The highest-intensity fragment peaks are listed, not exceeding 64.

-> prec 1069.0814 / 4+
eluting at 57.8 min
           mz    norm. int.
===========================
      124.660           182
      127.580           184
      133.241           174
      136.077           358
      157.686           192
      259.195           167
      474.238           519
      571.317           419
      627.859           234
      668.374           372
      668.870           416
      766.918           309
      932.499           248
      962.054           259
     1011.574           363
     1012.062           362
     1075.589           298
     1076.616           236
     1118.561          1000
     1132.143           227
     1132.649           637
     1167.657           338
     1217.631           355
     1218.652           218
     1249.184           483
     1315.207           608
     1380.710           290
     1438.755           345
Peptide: GLRPIAEIQYLDYLMYALQTLSDDLATLLYRTVGKQK
Certainty: 0.60
Neutral mass: 4272.296 Da
Annotation:
* 136.077 = Y immonium
* 571.317 = b10++
* 627.859 = b11++
* 766.918 = b13++
* 1011.574 = y18++
* 1075.589 = y19++
* 1132.143 = y20++
* 1167.657 = y21++
* 1249.184 = y22++

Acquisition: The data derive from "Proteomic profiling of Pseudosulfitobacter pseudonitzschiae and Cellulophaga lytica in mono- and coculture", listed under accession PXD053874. The study covers Cellulophaga lytica and Pseudosulfitobacter pseudonitzschiae. Protein cleavage by trypsin. Instrument: Orbitrap Exploris 480; fragmentation: HCD.